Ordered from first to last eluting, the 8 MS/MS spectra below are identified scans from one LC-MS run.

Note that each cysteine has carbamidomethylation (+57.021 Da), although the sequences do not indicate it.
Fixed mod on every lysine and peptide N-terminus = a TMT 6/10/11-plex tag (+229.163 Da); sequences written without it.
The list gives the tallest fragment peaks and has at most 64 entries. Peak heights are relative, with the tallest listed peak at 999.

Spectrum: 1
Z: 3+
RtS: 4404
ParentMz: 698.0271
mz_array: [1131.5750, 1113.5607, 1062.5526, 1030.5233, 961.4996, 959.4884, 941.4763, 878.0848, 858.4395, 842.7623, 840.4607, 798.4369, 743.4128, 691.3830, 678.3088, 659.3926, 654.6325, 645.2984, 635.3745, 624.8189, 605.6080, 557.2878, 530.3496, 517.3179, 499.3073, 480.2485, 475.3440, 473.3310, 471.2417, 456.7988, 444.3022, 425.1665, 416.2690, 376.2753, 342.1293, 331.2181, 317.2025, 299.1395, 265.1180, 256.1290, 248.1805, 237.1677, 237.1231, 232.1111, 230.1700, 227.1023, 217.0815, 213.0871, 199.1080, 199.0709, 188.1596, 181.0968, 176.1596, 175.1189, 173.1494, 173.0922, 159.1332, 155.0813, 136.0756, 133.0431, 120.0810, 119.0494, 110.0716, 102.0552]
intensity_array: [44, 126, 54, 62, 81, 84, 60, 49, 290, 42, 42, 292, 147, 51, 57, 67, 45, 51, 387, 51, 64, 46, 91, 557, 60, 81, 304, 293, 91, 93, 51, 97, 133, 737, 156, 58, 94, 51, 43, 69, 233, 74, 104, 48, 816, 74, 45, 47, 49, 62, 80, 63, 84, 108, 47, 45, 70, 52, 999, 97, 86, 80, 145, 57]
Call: SVTPEDTATYYCVK
Est. probability: 99%
Other candidates: none
Monoisotopic mass: 2091.0600 Da
Backbone bonds with an ion: 12 of 13
Source protein: Ig heavy chain variable region (A0A6B9SBI8)
Organism: Bos taurus
Observed mass: 2091.059 Da
Peaks accounted for: 376.2753: y1; 475.3440: y2; 635.3745: y3; 798.4369: y4; 961.4996: y5; 1062.5526: y6; 317.2025: b1; 416.2690: b2; 517.3179: b3; 743.4128: b5; 858.4395: b6; 959.4884: b7; 1030.5233: b8; 1131.5750: b9; 499.3073: b3-H2O; 941.4763: b7-H2O; 1113.5607: b9-H2O; 155.0813: internal TA-H2O; 173.0922: internal TA; 181.0968: internal TP-H2O; 199.0709: internal DT-H2O; 199.1080: internal TP; 217.0815: internal DT; 227.1023: internal PE; 237.1231: internal TY-CO; 265.1180: internal TY; 342.1293: internal PED; 102.0552: imm. E; 133.0431: imm. C(cam); 136.0756: imm. Y; 230.1700: intact tag

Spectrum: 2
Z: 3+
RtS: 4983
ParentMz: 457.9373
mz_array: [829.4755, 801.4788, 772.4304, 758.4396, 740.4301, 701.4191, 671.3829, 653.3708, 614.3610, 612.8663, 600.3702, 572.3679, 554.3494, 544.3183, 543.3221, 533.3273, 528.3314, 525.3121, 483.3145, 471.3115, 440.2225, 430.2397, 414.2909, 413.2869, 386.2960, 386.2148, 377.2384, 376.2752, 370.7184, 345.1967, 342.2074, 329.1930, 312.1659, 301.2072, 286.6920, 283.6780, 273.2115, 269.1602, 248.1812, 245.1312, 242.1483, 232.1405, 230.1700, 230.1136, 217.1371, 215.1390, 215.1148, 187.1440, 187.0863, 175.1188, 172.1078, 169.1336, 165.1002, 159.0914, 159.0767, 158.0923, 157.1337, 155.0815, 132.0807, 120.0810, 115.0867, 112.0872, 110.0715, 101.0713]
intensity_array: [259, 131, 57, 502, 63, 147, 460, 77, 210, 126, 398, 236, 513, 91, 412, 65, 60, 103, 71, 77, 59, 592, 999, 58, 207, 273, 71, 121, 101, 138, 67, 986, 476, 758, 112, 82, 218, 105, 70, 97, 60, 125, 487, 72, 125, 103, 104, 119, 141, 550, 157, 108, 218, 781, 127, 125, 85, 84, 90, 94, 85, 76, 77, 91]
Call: ALWTGALTPGR
Est. probability: 99%
Other candidates: none
Monoisotopic mass: 1370.7873 Da
Backbone bonds with an ion: 10 of 10
Source protein: Alpha-1B-glycoprotein (A1BG, Q2KJF1)
Organism: Bos taurus
Observed mass: 1370.790 Da
Peaks accounted for: 175.1188: y1; 232.1405: y2; 329.1930: y3; 165.1002: y3++; 430.2397: y4; 543.3221: y5; 614.3610: y6; 671.3829: y7; 772.4304: y8; 301.2072: b1; 414.2909: b2; 600.3702: b3; 701.4191: b4; 758.4396: b5; 829.4755: b6; 158.0923: y1-NH3; 215.1148: y2-NH3; 312.1659: y3-NH3; 525.3121: y5-H2O; 653.3708: y7-H2O; 740.4301: b5-H2O; 273.2115: a1; 386.2960: a2; 801.4788: a6; 155.0815: internal PG; 159.0767: internal TG; 187.1440: internal LT-CO; 215.1390: internal LT; 230.1136: internal TGA; 242.1483: internal GAL; 112.0872: imm. R-NH3; 159.0914: imm. W; 230.1700: intact tag

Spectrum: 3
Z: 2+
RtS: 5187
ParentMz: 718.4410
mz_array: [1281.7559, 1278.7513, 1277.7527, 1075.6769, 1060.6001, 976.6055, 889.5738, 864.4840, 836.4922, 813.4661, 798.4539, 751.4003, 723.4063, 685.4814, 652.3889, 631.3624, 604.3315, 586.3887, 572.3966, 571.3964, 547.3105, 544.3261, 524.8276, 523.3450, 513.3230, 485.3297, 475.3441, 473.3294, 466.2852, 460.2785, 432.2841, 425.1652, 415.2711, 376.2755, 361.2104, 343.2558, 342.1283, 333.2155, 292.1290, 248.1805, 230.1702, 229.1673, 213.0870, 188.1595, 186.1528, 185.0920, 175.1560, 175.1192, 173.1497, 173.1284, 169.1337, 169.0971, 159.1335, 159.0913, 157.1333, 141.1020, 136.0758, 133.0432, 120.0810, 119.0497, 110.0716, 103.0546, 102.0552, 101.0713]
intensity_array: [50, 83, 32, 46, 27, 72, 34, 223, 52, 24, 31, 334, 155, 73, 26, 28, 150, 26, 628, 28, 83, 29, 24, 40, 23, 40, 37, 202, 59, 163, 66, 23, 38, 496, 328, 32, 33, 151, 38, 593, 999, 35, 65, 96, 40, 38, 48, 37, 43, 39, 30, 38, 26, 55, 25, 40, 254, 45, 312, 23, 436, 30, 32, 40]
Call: MVSGFIPVK
Est. probability: 99%
Other candidates: none
Monoisotopic mass: 1434.8674 Da
Backbone bonds with an ion: 8 of 8
Source protein: Pregnancy zone protein (LOC506828, F1MJK3)
Organism: Bos taurus
Observed mass: 1434.867 Da
Peaks accounted for: 376.2755: y1; 475.3441: y2; 572.3966: y3; 685.4814: y4; 889.5738: y6; 976.6055: y7; 1075.6769: y8; 361.2104: b1; 460.2785: b2; 547.3105: b3; 604.3315: b4; 751.4003: b5; 864.4840: b6; 1060.6001: b8; 333.2155: a1; 432.2841: a2; 723.4063: a5; 836.4922: a6; 292.1290: internal SGF; 120.0810: imm. F; 230.1702: intact tag

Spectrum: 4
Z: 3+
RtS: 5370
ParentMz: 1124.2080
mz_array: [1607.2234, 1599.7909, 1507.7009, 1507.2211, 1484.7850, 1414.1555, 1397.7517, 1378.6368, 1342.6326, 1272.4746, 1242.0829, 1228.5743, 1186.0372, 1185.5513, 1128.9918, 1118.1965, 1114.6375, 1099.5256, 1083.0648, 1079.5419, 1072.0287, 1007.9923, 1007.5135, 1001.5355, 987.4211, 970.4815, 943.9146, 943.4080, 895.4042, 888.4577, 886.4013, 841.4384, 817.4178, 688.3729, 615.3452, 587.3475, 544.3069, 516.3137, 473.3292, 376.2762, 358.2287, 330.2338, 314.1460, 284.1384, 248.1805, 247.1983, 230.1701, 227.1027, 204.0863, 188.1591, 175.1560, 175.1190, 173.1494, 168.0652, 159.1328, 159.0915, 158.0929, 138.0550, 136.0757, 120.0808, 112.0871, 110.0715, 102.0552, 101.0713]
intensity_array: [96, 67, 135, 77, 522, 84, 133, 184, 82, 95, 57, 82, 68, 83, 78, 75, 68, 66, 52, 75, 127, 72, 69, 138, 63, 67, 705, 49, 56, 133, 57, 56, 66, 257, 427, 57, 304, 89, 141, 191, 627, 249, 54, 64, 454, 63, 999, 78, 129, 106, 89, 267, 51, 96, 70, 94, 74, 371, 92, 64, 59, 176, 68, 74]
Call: QWAPEEEEEREEDSPWLLAEGQQLSR
Est. probability: 99%
Other candidates: none
Monoisotopic mass: 3369.5952 Da
Backbone bonds with an ion: 17 of 25
Source protein: SERPINA10 protein (SERPINA10, A5PJ69)
Organism: Bos taurus
Observed mass: 3369.602 Da
Peaks accounted for: 175.1190: y1; 688.3729: y6; 817.4178: y7; 888.4577: y8; 1001.5355: y9; 1397.7517: y12; 1484.7850: y13; 1007.5135: y17++; 1072.0287: y18++; 1378.6368: y23++; 1414.1555: y24++; 358.2287: b1; 544.3069: b2; 615.3452: b3; 841.4384: b5; 970.4815: b6; 1099.5256: b7; 1228.5743: b8; 886.4013: b12++; 943.9146: b13++; 987.4211: b14++; 1128.9918: b16++; 1185.5513: b17++; 1242.0829: b18++; 158.0929: y1-NH3; 330.2338: a1; 516.3137: a2; 587.3475: a3; 1118.1965: prec-H2O+++; 227.1027: internal PE; 284.1384: internal PW; 314.1460: internal GQQ; 101.0713: imm. Q; 102.0552: imm. E; 112.0871: imm. R-NH3; 159.0915: imm. W; 230.1701: intact tag

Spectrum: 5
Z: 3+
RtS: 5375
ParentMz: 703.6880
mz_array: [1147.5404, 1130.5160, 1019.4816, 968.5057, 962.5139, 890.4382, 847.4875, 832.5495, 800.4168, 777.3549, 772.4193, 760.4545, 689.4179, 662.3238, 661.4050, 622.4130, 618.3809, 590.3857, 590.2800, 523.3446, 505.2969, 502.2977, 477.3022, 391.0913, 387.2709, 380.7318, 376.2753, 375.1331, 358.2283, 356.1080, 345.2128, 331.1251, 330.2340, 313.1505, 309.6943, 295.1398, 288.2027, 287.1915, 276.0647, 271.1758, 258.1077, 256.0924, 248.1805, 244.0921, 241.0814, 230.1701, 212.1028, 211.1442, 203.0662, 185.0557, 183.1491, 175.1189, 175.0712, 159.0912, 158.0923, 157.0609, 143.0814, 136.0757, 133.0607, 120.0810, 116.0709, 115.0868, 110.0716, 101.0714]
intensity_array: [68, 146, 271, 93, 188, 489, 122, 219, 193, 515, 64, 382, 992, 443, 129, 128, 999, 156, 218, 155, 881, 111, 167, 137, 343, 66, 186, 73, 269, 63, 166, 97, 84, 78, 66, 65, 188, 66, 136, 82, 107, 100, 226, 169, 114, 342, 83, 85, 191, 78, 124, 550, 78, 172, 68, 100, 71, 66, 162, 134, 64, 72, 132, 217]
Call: GAFLAASDQELDCDVLR
Est. probability: 99%
Other candidates: none
Monoisotopic mass: 2108.0411 Da
Backbone bonds with an ion: 16 of 16
Source protein: Serpin family D member 1 (SERPIND1, F6R4P6)
Organism: Bos taurus
Observed mass: 2108.042 Da
Peaks accounted for: 175.1189: y1; 288.2027: y2; 387.2709: y3; 502.2977: y4; 662.3238: y5; 777.3549: y6; 890.4382: y7; 1019.4816: y8; 1147.5404: y9; 287.1915: b1; 358.2283: b2; 505.2969: b3; 618.3809: b4; 689.4179: b5; 760.4545: b6; 847.4875: b7; 962.5139: b8; 158.0923: y1-NH3; 271.1758: y2-NH3; 1130.5160: y9-NH3; 330.2340: a2; 477.3022: a3; 590.3857: a4; 115.0868: internal AA-CO; 143.0814: internal AA; 175.0712: internal SD-CO; 185.0557: internal SD-H2O; 203.0662: internal SD; 244.0921: internal DQ; 258.1077: internal QE; 276.0647: internal DC; 331.1251: internal SDQ; 375.1331: internal CDV; 391.0913: internal DCD; 101.0714: imm. Q; 120.0810: imm. F; 230.1701: intact tag

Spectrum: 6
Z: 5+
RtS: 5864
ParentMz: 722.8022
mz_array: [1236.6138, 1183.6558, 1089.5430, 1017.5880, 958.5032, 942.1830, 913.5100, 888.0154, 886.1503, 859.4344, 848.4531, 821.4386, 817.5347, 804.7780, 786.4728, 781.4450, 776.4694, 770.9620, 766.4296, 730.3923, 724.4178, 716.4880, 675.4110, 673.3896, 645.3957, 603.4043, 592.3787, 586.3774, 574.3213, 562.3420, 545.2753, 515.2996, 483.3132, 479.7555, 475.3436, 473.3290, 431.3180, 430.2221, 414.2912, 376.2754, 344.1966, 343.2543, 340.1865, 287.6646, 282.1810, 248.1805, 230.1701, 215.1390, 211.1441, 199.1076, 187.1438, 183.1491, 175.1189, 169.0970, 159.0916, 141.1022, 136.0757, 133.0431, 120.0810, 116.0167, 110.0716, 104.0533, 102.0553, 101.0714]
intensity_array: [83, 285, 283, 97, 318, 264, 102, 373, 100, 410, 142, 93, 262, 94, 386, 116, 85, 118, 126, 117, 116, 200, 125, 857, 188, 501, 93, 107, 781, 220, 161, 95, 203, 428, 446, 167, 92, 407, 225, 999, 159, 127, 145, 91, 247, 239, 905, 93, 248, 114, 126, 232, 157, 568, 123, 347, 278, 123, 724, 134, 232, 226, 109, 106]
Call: IACVLPALMDGIQSHPHKPFYTIGEK
Est. probability: 99%
Other candidates: none
Monoisotopic mass: 3608.9820 Da
Backbone bonds with an ion: 15 of 25
Source protein: Complement component C7 (C7, Q29RQ1)
Organism: Bos taurus
Observed mass: 3608.975 Da
Peaks accounted for: 376.2754: y1; 562.3420: y3; 776.4694: y5; 1183.6558: y8; 770.9620: y9++; 888.0154: y11++; 766.4296: y16+++; 804.7780: y17+++; 848.4531: y18+++; 886.1503: y19+++; 942.1830: y21+++; 343.2543: b1; 414.2912: b2; 574.3213: b3; 673.3896: b4; 786.4728: b5; 958.5032: b16-NH3++; 645.3957: a4; 141.1022: internal PA-CO; 169.0970: internal PA; 183.1491: internal LP-CO; 187.1438: internal TI-CO; 211.1441: internal LP; 215.1390: internal TI; 282.1810: internal LPA; 592.3787: internal PHK; 101.0714: imm. Q; 102.0553: imm. E; 104.0533: imm. M; 110.0716: imm. H; 120.0810: imm. F; 133.0431: imm. C(cam); 136.0757: imm. Y; 230.1701: intact tag
Probably co-isolated: SPTSQEVMFLTIQVK/3 at m/z 722.75, with 475.3436: y2; 515.2996: b3; 603.4043: y3; 716.4880: y4; 730.3923: b5; 817.5347: y5; 859.4344: b6; 1089.5430: b8; 1236.6138: b9

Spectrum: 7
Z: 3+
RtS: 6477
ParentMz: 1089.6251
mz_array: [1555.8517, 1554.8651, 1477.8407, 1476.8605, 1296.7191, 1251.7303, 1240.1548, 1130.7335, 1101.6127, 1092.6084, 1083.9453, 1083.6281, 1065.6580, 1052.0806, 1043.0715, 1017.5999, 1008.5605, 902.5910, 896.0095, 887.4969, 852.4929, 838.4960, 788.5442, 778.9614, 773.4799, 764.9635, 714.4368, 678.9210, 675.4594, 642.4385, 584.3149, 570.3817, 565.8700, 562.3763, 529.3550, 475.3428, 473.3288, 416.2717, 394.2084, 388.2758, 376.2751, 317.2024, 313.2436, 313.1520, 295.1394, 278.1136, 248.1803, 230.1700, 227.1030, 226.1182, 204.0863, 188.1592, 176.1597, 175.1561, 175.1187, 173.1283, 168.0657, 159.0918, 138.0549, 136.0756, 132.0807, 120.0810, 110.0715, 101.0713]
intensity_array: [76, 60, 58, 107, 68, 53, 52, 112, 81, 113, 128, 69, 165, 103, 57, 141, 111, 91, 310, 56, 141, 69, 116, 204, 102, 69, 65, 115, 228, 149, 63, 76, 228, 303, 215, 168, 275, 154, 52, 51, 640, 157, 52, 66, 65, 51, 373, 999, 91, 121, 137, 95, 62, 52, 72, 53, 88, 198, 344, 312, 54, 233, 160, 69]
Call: SVLLMKPEAEFSPQSVYNLLSVK
Est. probability: 99%
Other candidates: none
Monoisotopic mass: 3265.8605 Da
Backbone bonds with an ion: 20 of 22
Source protein: Pregnancy zone protein (LOC506828, F1MJK3)
Organism: Bos taurus
Observed mass: 3265.853 Da
Peaks accounted for: 376.2751: y1; 475.3428: y2; 562.3763: y3; 675.4594: y4; 788.5442: y5; 902.5910: y6; 1065.6580: y7; 1476.8605: y11; 317.2024: b1; 416.2717: b2; 529.3550: b3; 642.4385: b4; 773.4799: b5; 1130.7335: b6; 565.8700: b6++; 678.9210: b8++; 714.4368: b9++; 778.9614: b10++; 852.4929: b11++; 896.0095: b12++; 1008.5605: b14++; 1052.0806: b15++; 1101.6127: b16++; 1240.1548: b18++; 1296.7191: b19++; 887.4969: b12-NH3++; 1043.0715: b15-H2O++; 1092.6084: b16-H2O++; 388.2758: a2; 1083.6281: prec-H2O+++; 1083.9453: prec-NH3+++; 226.1182: internal PQ; 227.1030: internal PE; 278.1136: internal YN; 295.1394: internal SPQ-H2O; 313.1520: internal SPQ; 101.0713: imm. Q; 120.0810: imm. F; 136.0756: imm. Y; 230.1700: intact tag

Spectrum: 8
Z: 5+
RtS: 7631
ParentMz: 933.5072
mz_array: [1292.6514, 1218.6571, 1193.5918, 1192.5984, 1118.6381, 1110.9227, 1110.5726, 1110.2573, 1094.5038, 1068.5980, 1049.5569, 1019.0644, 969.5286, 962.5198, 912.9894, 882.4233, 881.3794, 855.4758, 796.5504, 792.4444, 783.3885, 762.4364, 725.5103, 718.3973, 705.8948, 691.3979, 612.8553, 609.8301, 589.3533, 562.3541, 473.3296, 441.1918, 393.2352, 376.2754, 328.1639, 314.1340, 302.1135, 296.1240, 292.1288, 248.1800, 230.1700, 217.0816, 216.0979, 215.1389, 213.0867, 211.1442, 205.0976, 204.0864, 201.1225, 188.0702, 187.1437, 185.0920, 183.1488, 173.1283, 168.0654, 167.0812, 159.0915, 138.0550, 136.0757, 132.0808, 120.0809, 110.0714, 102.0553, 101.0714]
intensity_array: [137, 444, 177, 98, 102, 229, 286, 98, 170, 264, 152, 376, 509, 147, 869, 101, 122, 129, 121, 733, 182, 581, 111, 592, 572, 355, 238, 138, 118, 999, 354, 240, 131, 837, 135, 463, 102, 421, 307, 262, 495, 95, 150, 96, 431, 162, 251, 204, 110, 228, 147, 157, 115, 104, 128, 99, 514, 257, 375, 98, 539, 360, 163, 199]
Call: KYFPETWIWDLVVVSSSGVHEVEVTVPDTITEWK
Est. probability: 90%
Other candidates: none
Monoisotopic mass: 4662.4870 Da
Backbone bonds with an ion: 14 of 33
Source protein: Alpha-2-macroglobulin (A2M, Q7SIH1)
Organism: Bos taurus
Observed mass: 4662.500 Da
Peaks accounted for: 376.2754: y1; 562.3541: y2; 691.3979: y3; 792.4444: y4; 1218.6571: y8; 609.8301: y8++; 612.8553: b6++; 705.8948: b7++; 762.4364: b8++; 855.4758: b9++; 912.9894: b10++; 969.5286: b11++; 1019.0644: b12++; 1068.5980: b13++; 1049.5569: b23+++; 173.1283: internal VT-CO; 185.0920: internal PD-CO; 187.1437: internal TI-CO; 201.1225: internal VT; 213.0867: internal PD; 215.1389: internal TI; 217.0816: internal DT; 296.1240: internal PDT-H2O; 302.1135: internal WD; 314.1340: internal PDT; 102.0553: imm. E; 110.0714: imm. H; 120.0809: imm. F; 136.0757: imm. Y; 159.0915: imm. W; 230.1700: intact tag

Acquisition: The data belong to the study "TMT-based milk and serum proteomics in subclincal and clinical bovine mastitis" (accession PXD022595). The sample was sourced from Bos taurus. Sample details: material: serum. The protein sample was treated with trypsin for digestion. Mass spectrometer used: Q Exactive.